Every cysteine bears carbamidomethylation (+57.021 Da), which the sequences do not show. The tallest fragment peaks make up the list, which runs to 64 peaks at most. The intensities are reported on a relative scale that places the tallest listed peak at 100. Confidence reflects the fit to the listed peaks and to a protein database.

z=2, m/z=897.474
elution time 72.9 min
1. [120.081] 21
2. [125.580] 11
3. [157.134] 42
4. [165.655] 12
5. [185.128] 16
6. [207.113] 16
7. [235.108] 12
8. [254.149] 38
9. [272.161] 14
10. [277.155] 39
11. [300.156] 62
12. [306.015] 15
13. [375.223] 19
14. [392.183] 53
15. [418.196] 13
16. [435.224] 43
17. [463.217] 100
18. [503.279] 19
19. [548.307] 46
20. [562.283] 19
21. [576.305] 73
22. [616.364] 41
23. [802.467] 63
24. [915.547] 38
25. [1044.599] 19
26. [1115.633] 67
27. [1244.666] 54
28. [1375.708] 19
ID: ALSFMEAEISVLQVEK
How sure: very strong
Calculated monoisotopic mass: 1792.9281 Da | Intensity explained: 51% | Bonds covered: 11 of 15 | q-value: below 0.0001 | Organism: Brucella abortus | Precursor neutral mass: 1792.933 Da | Order taken from the database: A1-L2, S10-V11, V14-K16
Peak assignments:
- 375.223: y3 +VEK
- 503.279: y4 +Q
- 616.364: y5 +L
- 802.467: y7 +SV
- 915.547: y8 +I
- 1044.599: y9 +E
- 1115.633: y10 +A
- 1244.666: y11 +E
- 1375.708: y12 +M
- 185.128: b2 +AL
- 272.161: b3 +S
- 254.149: b3-18
- 157.134: a2
- 207.113: internal SF-28
- 235.108: internal SF
- 120.081: imm(F)

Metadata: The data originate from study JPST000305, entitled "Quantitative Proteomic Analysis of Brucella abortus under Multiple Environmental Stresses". The biological material was derived from Brucella abortus. The digestion used trypsin. Mass spectrometer: Q Exactive.